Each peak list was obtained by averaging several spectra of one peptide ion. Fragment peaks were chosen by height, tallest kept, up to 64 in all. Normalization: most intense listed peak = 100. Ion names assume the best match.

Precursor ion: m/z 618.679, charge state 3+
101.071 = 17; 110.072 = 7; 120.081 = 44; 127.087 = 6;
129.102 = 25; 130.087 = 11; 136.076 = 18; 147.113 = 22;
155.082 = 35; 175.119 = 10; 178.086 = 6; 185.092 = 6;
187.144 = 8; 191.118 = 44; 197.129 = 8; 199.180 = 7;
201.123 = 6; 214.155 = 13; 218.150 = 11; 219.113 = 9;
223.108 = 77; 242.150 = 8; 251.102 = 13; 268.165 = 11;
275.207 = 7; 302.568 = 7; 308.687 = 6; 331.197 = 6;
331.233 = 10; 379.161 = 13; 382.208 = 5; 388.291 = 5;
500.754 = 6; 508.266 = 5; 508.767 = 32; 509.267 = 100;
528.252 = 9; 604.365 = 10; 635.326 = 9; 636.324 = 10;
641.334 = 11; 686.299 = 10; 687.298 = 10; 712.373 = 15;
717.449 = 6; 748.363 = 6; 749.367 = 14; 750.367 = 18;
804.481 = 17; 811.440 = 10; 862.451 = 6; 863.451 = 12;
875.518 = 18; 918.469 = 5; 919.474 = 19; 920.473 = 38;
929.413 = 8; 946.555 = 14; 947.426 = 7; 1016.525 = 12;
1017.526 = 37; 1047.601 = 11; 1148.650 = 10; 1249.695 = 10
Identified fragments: 101.071 [immonium Q] | 129.102 [y1-H2O] | 130.087 [y1-NH3] | 136.076 [immonium Y] | 147.113 [y1] | 223.108 [a2] | 251.102 [b2] | 275.207 [y2] | 379.161 [b3] | 388.291 [y3] | 604.365 [y5] | 717.449 [y6] | 804.481 [y7] | 875.518 [y8] | 946.555 [y9] | 1047.601 [y10] | 1148.650 [y11] | 1249.695 [y12]
Possible sequences: {"SYQILTTTAASITDLKK": 0.99}
Calculated monoisotopic mass: 1853.0146 Da
Backbone bonds with an ion: 13 of 16

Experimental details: The biological material was derived from Escherichia coli. Which fragmentation method? HCD.